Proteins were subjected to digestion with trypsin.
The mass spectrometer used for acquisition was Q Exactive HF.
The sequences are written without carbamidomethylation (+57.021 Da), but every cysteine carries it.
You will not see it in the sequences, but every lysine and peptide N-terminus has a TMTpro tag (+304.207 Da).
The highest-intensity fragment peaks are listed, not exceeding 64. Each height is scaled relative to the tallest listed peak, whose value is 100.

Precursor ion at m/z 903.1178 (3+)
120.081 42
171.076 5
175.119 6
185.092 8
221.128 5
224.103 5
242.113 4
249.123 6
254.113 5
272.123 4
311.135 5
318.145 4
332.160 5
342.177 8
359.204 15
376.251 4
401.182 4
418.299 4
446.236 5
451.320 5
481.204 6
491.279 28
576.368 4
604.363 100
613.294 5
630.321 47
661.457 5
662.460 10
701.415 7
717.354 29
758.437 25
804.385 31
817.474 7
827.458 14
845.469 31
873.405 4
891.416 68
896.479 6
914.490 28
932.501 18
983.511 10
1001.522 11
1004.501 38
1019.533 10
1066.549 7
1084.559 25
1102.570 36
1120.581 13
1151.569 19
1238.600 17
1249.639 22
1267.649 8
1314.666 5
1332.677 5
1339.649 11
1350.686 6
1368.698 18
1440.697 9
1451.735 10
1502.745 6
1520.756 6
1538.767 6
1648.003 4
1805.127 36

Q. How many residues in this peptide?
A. 24 residues in total.

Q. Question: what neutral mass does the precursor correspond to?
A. By the relation M = (m/z − 1.00728) × 3, M is 2706.332 Da.

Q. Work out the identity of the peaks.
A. 604.363 b3, 891.416 y9, 630.321 y6, 120.081 imm(F), 1004.501 y10, 1102.570 b9-H2O, 804.385 y8, 845.469 b6, 717.354 y7, 914.490 b7-H2O, 491.279 b2, 758.437 b5, 1249.639 b10-H2O, 1151.569 y11, 1368.698 b11, 932.501 b7, 1238.600 y12, 359.204 y3, 827.458 b6-H2O, 1120.581 b9, 1339.649 y13, 1001.522 b8-H2O, 1019.533 b8, 1451.735 b12-H2O, 1440.697 y14, 1267.649 b10, 342.177 y3-NH3, 185.092 internal SP, 817.474 a6, 701.415 b4, 175.119 y1, 249.123 internal TF, 1350.686 b11-H2O, 1538.767 b13-H2O, 613.294 y6-NH3, 446.236 y4, 254.113 internal SSP-H2O, 221.128 internal TF-CO, 224.103 internal PGS-H2O, 272.123 internal SSP, 376.251 b1, 242.113 internal PGS, 873.405 y9-H2O, 576.368 a3

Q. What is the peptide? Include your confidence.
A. ADLPGSSSTFTTSFISSSPSSPSR [99%]